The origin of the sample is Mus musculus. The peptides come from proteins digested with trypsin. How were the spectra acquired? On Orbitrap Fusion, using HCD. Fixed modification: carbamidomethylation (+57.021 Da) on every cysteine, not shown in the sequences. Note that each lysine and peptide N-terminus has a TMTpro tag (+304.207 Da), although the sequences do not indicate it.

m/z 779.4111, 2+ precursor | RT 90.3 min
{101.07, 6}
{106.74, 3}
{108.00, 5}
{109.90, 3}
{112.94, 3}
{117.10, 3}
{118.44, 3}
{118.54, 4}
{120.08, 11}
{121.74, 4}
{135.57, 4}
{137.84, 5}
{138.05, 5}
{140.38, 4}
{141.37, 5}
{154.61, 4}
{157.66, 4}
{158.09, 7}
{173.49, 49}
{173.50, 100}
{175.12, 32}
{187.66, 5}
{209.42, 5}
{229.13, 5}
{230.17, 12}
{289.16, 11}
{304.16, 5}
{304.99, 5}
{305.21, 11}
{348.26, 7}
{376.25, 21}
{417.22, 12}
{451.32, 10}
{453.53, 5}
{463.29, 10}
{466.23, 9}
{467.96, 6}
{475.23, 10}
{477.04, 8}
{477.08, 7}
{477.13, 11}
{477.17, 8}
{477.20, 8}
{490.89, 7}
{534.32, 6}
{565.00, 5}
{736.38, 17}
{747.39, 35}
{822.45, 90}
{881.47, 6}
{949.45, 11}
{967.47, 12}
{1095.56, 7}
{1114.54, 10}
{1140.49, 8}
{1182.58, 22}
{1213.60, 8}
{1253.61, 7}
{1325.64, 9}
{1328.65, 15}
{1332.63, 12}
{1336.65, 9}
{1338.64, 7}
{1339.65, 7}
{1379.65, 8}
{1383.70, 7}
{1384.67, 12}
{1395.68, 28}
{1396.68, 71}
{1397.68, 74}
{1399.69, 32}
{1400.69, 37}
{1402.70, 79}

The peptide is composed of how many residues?
13 residues long.

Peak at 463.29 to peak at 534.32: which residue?
Difference 71.03, in line with alanine (A) (residue mass 71.04).

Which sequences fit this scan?
#1 ASASDGSSFVVAR | 0.99

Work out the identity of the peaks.
120.08,Imm-F
158.09,y1-17
175.12,y1
229.13,y2-17
305.21,whole tag
348.26,a1
376.25,b1
463.29,b2
534.32,b3
736.38,b5
822.45,y8
949.45,b8-18
967.47,b8
1095.56,y11
1114.54,b9
1182.58,y12
1213.60,b10
1383.70,b12

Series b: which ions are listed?
b1, b2, b3, b5, b8, b9, b10 and b12.

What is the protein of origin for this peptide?
Golgi-associated plant pathogenesis-related protein 1 (Glipr2, Q9CYL5), residues 120 to 132.